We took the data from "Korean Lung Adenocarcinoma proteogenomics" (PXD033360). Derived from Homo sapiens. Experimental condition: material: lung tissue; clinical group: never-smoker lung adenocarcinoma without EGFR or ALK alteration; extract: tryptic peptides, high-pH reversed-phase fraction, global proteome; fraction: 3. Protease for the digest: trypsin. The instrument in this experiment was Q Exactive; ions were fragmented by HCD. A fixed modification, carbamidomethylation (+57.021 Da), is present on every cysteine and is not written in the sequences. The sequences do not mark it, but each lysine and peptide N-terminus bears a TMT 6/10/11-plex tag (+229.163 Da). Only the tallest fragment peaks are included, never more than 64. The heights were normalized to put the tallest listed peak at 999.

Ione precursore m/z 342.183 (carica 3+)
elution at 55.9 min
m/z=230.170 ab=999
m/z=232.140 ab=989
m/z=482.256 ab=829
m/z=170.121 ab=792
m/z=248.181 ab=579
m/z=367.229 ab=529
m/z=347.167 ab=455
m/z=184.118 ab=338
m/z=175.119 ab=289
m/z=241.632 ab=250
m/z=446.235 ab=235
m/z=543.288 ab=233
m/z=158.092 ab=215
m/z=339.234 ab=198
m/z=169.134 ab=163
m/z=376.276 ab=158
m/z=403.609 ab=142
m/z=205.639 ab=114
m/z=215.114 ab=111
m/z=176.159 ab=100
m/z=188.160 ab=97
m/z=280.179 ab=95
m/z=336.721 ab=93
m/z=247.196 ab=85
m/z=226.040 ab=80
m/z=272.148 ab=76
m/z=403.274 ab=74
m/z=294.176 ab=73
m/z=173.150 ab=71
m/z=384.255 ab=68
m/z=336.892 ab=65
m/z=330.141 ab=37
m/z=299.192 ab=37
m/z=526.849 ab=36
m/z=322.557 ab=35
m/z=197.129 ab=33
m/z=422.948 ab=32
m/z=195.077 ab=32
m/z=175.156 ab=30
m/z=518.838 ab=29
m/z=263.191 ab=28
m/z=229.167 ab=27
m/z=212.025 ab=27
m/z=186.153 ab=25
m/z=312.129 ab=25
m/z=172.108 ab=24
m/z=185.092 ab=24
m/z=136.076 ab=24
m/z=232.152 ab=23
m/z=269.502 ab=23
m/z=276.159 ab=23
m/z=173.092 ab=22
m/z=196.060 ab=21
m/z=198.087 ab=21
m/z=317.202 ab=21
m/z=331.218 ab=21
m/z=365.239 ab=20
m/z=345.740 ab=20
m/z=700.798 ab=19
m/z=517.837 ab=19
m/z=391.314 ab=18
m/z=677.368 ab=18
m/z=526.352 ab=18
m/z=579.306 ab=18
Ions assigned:
mz,ion
175.119,y1+ +R
232.140,y2+ +G
347.167,y3+ +D
446.235,y4+ +V
543.288,y5+ +P
272.148,y5++
367.229,b1+ +H
184.118,b1++
482.256,b2+ +D
241.632,b2++
579.306,b3+ +P
158.092,y1-NH3+
215.114,y2-NH3+
330.141,y3-NH3+
339.234,a1+
169.134,int PV-CO
197.129,int PV
230.170,tag ion
Best hit: HDPVDGR (prob. 0.99)
Formula: C40[13C]4H70N13[15N]O14; Calculated mass: 1023.5300 Da; Matched intensity: 64%; Bonds covered: 6 of 6; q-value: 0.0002; Organism: Homo sapiens